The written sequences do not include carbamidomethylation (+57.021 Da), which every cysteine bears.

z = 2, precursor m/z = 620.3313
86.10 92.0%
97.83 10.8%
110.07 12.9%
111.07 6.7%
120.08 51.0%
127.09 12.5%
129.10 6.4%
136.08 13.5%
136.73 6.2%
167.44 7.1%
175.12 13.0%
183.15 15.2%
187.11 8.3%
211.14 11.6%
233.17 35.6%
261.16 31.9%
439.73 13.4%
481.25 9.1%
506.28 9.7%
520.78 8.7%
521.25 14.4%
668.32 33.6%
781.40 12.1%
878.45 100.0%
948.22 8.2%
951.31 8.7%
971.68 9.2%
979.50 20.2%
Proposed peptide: LFTPIFVCSR
Est. probability: 99%
Mods: only the fixed ones
Calculated monoisotopic mass: 1238.6482 Da
Intensity explained: 78%
Bonds covered: 6 of 9
Neutral mass: 1238.648 Da
Peak labels: 86.10 is imm. L/I, 120.08 is imm. F, 175.12 is y1, 183.15 is internal PI-28, 211.14 is internal PI, 233.17 is a2, 261.16 is b2, 439.73 is y7^2, 481.25 is y8-18^2, 521.25 is y4, 668.32 is y5, 781.40 is y6, 878.45 is y7, 979.50 is y8

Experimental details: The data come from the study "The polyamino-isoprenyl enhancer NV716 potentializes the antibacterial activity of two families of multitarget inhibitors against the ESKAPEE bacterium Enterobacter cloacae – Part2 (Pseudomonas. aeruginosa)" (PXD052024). Species of origin: Pseudomonas aeruginosa BWHPSA046. The sample: strain: PAO1; material: total cell lysate; extract: streptavidin enrichment of desthiobiotin-clicked proteins. Protease used: trypsin. The experiment used Q Exactive Plus as its mass spectrometer. Where isotope peaks gave a fragment's charge, it was converted to its singly charged m/z.